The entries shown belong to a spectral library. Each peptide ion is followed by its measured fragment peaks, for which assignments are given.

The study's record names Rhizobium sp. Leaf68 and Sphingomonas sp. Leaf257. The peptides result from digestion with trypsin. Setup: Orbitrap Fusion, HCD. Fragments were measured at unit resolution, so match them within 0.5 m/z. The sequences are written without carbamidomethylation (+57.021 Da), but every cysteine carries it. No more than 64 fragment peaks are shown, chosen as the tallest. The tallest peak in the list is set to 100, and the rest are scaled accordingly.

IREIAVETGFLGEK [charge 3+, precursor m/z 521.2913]
120.14 ... 17% = Imm-F
129.08 ... 9% = y1-H2O+
130.05 ... 9%
147.12 ... 15% = y1+
149.07 ... 6%
157.11 ... 7%
167.12 ... 5% = y3++
171.08 ... 5%
175.07 ... 4%
177.11 ... 5%
185.15 ... 10%
201.13 ... 5%
213.10 ... 6%
229.14 ... 5%
242.72 ... 12%
278.31 ... 13%
281.06 ... 9%
282.04 ... 5%
283.09 ... 14%
299.05 ... 12%
300.03 ... 7%
300.99 ... 15%
306.19 ... 6%
327.69 ... 9%
333.17 ... 29% = y3+
371.23 ... 8% = a3+
376.29 ... 7% = y7++
385.31 ... 7%
389.20 ... 5%
399.22 ... 8% = b3+
417.16 ... 15%
446.31 ... 20% = y4+
447.35 ... 5% = y4+ isotope
462.14 ... 5%
475.13 ... 5%
476.24 ... 8% = b9-H2O++
481.29 ... 5%
484.31 ... 6%
494.29 ... 5% = b4-H2O+
499.28 ... 5%
503.26 ... 5%
505.29 ... 4%
512.36 ... 24% = b4+
513.31 ... 5% = b4+ isotope
515.38 ... 5%
555.40 ... 15% = a5+
569.25 ... 7%
583.40 ... 100% = b5+
584.35 ... 13% = b5+ isotope
593.33 ... 16% = y5+
650.37 ... 35% = y6+
651.37 ... 6% = y6+ isotope
654.46 ... 19% = a6+
682.48 ... 38% = b6+
683.43 ... 7% = b6+ isotope
712.49 ... 4%
751.40 ... 35% = y7+
752.25 ... 10% = y7+ isotope
783.47 ... 6%
811.53 ... 22% = b7+
812.51 ... 6% = b7+ isotope
844.38 ... 7%
862.47 ... 16% = y8-H2O+
880.45 ... 16% = y8+
Conf.: very strong, 99%

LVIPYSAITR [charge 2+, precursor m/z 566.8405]
120.08 ... 2%
129.14 ... 1%
136.03 ... 1%
143.11 ... 1%
157.08 ... 1%
159.09 ... 3%
171.08 ... 1%
173.11 ... 2%
175.06 ... 3% = y1+
183.15 ... 2%
185.13 ... 36% = a2+
186.13 ... 2%
187.07 ... 4%
199.12 ... 2%
211.19 ... 3%
212.46 ... 1%
213.21 ... 68% = b2+
214.18 ... 3%
232.14 ... 2%
233.17 ... 9%
261.09 ... 5%
281.13 ... 2%
300.15 ... 3%
306.17 ... 3%
326.26 ... 4% = b3+
348.16 ... 2%
355.97 ... 1%
389.27 ... 2%
395.28 ... 4% = a4+
404.37 ... 51% = y7++
413.14 ... 1%
419.21 ... 2%
436.00 ... 1%
460.64 ... 15% = y8++
474.27 ... 1%
492.16 ... 2%
502.33 ... 1%
504.42 ... 1%
519.77 ... 1%
530.32 ... 1%
532.22 ... 1%
545.39 ... 1%
546.58 ... 2%
547.33 ... 17% = y5+
548.30 ... 3% = y5+ isotope
607.22 ... 2%
658.52 ... 1%
710.42 ... 14% = y6+
711.42 ... 3% = y6+ isotope
720.36 ... 3%
777.55 ... 1%
789.40 ... 2% = y7-H2O+
790.45 ... 2%
807.48 ... 100% = y7+
808.42 ... 18% = y7+ isotope
833.45 ... 1%
920.52 ... 13% = y8+
921.46 ... 3% = y8+ isotope
Conf.: very strong, 99%

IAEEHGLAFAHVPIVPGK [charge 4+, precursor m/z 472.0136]
110.22 ... 26% = Imm-H
111.08 ... 5%
120.10 ... 8% = Imm-F
129.16 ... 11% = y1-H2O+
130.11 ... 9%
147.12 ... 11% = y1+
155.06 ... 5%
157.07 ... 12% = a2+
173.08 ... 7%
181.01 ... 4%
183.17 ... 11%
185.12 ... 7% = b2+
187.15 ... 8% = y2-NH3+
201.09 ... 6%
204.14 ... 14% = y2+
209.19 ... 4%
211.14 ... 17%
237.19 ... 4%
240.09 ... 4%
283.10 ... 8%
301.19 ... 100% = y3+
302.15 ... 17%
305.87 ... 25% = y6++
310.22 ... 9%
367.77 ... 4%
400.33 ... 18% = y4+
401.31 ... 4% = y4+ isotope
432.42 ... 5%
467.00 ... 4%
481.98 ... 7%
482.99 ... 4%
487.94 ... 6%
496.96 ... 12%
509.95 ... 5%
513.36 ... 4% = y5+
514.37 ... 4%
518.52 ... 22%
519.54 ... 4%
523.36 ... 5%
532.49 ... 44% = y10++
533.44 ... 5%
568.01 ... 8%
575.16 ... 7%
581.76 ... 8%
582.36 ... 9%
591.72 ... 7%
597.37 ... 6%
610.40 ... 40% = y6+
611.43 ... 14% = y6+ isotope
615.40 ... 4%
637.30 ... 7% = b6+
686.52 ... 13%
687.35 ... 5%
696.48 ... 5%
708.36 ... 4%
709.48 ... 6% = y7+
821.35 ... 4% = b8+
837.29 ... 4%
855.38 ... 12%
856.42 ... 8%
926.44 ... 23%
927.46 ... 12%
1039.59 ... 6% = b10+
1040.56 ... 4% = b10+ isotope
Conf.: very strong, 99%